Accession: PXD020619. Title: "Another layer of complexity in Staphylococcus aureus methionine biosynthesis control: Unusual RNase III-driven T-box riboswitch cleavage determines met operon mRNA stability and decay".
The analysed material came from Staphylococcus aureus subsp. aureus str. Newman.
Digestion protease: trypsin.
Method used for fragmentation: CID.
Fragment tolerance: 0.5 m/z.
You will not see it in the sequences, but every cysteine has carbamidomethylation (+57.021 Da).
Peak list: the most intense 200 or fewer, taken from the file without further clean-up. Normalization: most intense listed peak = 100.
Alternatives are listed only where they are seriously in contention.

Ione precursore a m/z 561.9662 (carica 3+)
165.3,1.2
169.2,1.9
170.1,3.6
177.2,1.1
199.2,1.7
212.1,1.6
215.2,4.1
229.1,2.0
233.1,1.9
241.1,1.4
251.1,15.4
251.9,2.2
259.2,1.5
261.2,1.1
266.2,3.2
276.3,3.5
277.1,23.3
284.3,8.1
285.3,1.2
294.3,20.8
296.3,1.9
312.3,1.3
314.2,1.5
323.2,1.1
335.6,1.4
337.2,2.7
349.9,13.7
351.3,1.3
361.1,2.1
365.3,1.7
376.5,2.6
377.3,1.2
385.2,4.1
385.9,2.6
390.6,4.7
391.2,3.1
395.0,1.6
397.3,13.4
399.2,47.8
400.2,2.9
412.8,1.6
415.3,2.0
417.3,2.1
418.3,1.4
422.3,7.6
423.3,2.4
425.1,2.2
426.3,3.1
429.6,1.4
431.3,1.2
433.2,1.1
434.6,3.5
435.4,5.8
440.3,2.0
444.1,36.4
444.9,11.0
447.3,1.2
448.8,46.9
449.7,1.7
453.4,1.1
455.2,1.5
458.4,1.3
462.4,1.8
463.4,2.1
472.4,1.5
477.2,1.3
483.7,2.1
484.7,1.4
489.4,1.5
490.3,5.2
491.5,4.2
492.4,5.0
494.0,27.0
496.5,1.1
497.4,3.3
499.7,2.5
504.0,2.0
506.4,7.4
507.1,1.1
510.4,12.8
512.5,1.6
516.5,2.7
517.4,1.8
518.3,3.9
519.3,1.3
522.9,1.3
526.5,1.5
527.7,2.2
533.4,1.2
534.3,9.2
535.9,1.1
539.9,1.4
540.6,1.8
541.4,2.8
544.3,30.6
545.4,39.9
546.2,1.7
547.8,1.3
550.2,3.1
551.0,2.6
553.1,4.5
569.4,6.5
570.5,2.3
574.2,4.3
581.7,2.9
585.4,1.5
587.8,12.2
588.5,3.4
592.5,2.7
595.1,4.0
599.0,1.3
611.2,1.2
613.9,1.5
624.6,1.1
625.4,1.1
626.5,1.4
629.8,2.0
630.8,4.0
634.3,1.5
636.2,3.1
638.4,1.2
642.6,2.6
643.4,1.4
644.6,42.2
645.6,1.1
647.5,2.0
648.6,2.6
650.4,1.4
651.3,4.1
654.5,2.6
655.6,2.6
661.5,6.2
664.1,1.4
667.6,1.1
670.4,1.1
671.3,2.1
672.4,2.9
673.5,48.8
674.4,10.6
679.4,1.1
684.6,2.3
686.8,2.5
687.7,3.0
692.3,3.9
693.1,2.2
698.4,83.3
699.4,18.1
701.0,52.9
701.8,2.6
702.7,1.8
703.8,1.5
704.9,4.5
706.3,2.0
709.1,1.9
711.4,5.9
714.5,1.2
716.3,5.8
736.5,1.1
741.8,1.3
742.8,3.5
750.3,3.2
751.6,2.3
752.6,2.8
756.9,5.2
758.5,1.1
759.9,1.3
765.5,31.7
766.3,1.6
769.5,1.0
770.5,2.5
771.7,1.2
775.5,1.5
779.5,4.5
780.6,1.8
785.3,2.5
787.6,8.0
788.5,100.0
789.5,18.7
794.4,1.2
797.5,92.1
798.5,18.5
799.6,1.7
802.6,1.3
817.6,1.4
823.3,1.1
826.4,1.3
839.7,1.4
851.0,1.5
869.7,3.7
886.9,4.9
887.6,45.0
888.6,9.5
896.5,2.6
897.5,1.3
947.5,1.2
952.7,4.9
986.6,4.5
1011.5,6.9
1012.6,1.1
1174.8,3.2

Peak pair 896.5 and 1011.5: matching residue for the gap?
Gap 115.0: aspartate (D), residue mass 115.0.

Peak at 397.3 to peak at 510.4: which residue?
Difference 113.1, in line with leucine or isoleucine (L/I) (residue mass 113.1).

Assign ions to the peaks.
y2-H2O = 266.2, y2 = 284.3, b6 2+ = 349.9, y3 = 397.3, b7 2+ = 399.2, b4 = 422.3, b4 isotope = 423.3, y7 2+ = 444.1, b8 2+ = 448.8, y4-H2O = 492.4, y8 2+ = 494.0, y4 = 510.4, b5 = 569.4, b5 isotope = 570.5, b10 2+ = 587.8, b11 2+ = 644.6, y5 = 673.5, y5 isotope = 674.4, b6 = 698.4, b6 isotope = 699.4, b12 2+ = 701.0, b13 2+ = 765.5, y6-H2O = 770.5, b7-H2O = 779.5, b7-H2O isotope = 780.6, y6 = 788.5, y6 isotope = 789.5, b7 = 797.5, b7 isotope = 798.5, y7 = 887.6, y7 isotope = 888.6, b8 = 896.5, b8 isotope = 897.5, y8 = 986.6, b9 = 1011.5, b9 isotope = 1012.6

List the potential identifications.
HNIGFEVVDYILEK(+8)
Match confidence: confident
Competing matches: none

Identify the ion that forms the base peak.
The m/z 788.5 peak is y6, meaning the last 6 residues (DYILEK), charge 1+.